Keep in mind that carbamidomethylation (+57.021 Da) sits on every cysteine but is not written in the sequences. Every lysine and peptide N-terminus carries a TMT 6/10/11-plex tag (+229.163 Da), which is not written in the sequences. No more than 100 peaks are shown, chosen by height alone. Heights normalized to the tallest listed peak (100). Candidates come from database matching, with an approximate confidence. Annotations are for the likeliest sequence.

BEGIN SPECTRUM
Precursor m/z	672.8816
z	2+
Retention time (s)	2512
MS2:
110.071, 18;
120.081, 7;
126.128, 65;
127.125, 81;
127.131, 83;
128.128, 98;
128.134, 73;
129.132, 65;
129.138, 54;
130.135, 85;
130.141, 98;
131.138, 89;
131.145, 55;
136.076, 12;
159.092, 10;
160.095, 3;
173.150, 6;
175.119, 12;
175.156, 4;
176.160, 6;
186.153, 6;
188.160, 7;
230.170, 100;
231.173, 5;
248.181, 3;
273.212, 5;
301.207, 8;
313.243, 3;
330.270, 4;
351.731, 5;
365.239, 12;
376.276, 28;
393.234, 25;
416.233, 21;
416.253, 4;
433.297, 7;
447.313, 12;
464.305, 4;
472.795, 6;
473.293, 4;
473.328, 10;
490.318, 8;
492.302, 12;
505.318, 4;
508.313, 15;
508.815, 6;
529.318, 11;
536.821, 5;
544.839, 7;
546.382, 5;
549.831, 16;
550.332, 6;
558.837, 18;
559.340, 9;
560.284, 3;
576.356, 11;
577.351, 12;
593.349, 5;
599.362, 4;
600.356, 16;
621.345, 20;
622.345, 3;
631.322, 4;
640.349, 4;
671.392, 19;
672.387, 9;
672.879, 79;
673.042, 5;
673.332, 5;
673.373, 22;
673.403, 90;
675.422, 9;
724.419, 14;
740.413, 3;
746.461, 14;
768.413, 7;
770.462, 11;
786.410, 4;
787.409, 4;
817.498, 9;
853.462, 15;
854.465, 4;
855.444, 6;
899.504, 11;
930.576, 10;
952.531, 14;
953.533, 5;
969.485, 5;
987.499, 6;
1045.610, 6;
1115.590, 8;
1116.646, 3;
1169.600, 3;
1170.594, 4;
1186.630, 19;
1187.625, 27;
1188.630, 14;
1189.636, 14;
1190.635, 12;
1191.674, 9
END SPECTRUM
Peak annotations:
y1	376.276
y2	490.318
y3	577.351
y4	724.419
y5	853.462
y6	952.531
b1	393.234
b2	492.302
b3	621.345
b4	768.413
b5	855.444
b6	969.485
y3-H2O	559.340
a1	365.239
a2	464.305
a3	593.349
a4	740.413
p²⁺	672.879
Imm-F	120.081
Imm-Y	136.076
whole tag	230.170
reporter	126.128
reporter	127.125
reporter	127.131
reporter	128.128
reporter	128.134
reporter	129.132
reporter	129.138
reporter	130.135
reporter	130.141
reporter	131.138
reporter	131.145
whole tag+i	231.173
b3+i	622.345
y5+i	854.465
y6+i	953.533
Plausible peptides:
- YVEFSNK (confidence 0.99)
Calculated mass: 1343.7491 Da
Mass error: -0.3 ppm
Backbone bonds with an ion: 6 of 6
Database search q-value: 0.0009
Species: Mus musculus

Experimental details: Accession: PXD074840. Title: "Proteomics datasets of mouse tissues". Sampled organism(s): Mus musculus. Protease: trypsin. Fragmentation was carried out by HCD, with Orbitrap Exploris 240 as the instrument.